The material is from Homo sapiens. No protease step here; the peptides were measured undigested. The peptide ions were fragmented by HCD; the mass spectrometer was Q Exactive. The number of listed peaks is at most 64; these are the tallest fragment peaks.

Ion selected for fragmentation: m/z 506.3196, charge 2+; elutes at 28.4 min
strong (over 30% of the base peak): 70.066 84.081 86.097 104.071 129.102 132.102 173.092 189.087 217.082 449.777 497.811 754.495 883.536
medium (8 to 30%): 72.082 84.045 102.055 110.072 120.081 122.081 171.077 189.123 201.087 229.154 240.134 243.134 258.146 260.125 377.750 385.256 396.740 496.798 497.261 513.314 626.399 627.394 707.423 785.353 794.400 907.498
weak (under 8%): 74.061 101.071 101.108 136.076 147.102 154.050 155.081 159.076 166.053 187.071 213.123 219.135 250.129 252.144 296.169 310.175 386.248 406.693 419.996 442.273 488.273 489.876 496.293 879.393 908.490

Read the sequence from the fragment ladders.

With a charge of 2+, the precursor at m/z 506.3196 amounts to 1010.625 Da as a neutral molecule.

y ladder (C-terminus first), start = water + proton (19.018):
y1 132.102: +113.084 = L/I
y3 385.256: +253.154 = possibly P + R
y4 513.314: +128.058 = Q
y5 626.399: +113.085 = L/I
y6 754.495: +128.096 = K
y7 883.536: +129.041 = E
Intact peptide (MH+) less the final y ion: 128.10 = K

Putting the steps together: KEKLQ(253.154 Da)L. This is not a full sequence. L is written for L/I.

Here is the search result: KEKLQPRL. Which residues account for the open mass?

253.154 Da is PR, whose residues add up to 253.154.
Peptide mass: 1010.624 Da (calculated).

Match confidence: confident, 99%
Labelled peaks: y1 = 132.102, y3 = 385.256, y4 = 513.314, y5 = 626.399, y6 = 754.495, y6^2 = 377.750, y7 = 883.536, y7^2 = 442.273, b2 = 258.146, y4-NH3 = 496.293, b2-H2O = 240.134, a1 = 101.108, prec-NH3^2 = 497.811, imm P = 70.066, imm E-H2O = 84.045, imm K-NH3 = 84.081, imm L/I = 86.097, imm Q = 101.071, imm E = 102.055